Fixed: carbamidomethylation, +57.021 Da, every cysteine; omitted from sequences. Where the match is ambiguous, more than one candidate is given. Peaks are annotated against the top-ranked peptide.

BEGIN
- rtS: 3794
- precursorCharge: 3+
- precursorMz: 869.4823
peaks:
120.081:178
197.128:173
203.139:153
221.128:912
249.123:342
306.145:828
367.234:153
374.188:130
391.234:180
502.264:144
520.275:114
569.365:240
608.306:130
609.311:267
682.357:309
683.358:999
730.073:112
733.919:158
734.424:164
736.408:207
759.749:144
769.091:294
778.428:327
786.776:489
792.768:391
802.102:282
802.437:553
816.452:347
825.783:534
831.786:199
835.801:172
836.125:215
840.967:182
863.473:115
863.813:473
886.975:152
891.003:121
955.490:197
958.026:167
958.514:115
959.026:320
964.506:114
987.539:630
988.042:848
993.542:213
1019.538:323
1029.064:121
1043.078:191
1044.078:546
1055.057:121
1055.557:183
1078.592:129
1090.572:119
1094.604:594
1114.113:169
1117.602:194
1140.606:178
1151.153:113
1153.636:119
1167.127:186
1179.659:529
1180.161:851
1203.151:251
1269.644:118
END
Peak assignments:
203.139  y2
569.365  y6
733.919  y13++
840.967  y15++
959.026  y17++
987.539  y18++
1044.078  y19++
1094.604  y20++
1151.153  y21++
1179.659  y22++
786.776  y22+++
835.801  y23+++
249.123  b2
306.145  b3
520.275  b5
1140.606  b11
1269.644  b12
955.490  b17++
1019.538  b18++
1117.602  b20++
1167.127  b21++
502.264  b5-H2O
221.128  a2
863.473  precursor-H2O+++
197.128  internal PV
367.234  internal PVVA
120.081  immonium F
734.424  y13++ 13C
988.042  y18++ 13C
1180.161  y22++ 13C
Top hit: TFGLTLGHVVDEIQRNEKPVVAAI
Posterior probability: 0.99
Modifications: none
Monoisotopic mass: 2605.4228 Da
Source protein: Peroxisomal bifunctional enzyme (EHHADH, Q08426)
Protein positions: 71-94
Neutral mass: 2605.425 Da

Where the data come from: Sample from Homo sapiens. Frag. method: HCD.